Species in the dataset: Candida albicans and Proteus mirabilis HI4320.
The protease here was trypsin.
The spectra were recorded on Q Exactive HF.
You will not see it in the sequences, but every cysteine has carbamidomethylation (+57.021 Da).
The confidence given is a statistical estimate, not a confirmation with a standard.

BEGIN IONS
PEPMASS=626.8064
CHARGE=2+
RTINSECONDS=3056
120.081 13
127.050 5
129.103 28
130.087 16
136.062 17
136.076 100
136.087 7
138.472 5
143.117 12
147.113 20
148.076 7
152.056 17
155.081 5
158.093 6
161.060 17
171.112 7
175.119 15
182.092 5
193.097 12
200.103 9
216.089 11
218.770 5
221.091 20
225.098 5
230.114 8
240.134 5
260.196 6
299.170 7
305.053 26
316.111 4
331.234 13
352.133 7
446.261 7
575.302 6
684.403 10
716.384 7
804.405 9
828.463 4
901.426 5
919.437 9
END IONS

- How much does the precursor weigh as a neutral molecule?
  Subtract 1.00728 from the m/z and multiply the result by 2: 1251.598 Da.

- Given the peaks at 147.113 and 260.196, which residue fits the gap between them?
  Delta = 113.083; match: leucine or isoleucine (L/I) (residue mass 113.084).

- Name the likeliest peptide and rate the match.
  YGLDTQEDALK
Confidence in the match: 99%

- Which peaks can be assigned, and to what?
  129.103	y(1)-H2O
130.087	y(1)-NH3
136.076	immonium Y
143.117	internal GL-CO
147.113	y(1)
171.112	internal GL
193.097	a(2)
221.091	b(2)
230.114	internal TQ
260.196	y(2)
316.111	internal EDA
331.234	y(3)
446.261	y(4)
575.302	y(5)
804.405	y(7)
901.426	y(8)-H2O
919.437	y(8)

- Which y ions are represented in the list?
  y1, y2, y3, y4, y5, y7 and y8.

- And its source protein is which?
  Oxidoreductase (PMI1302, B4EVZ3, Proteus mirabilis), residues 250 to 260.

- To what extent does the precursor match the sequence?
  A theoretical m/z of 626.8064 puts the error at 0.0 ppm.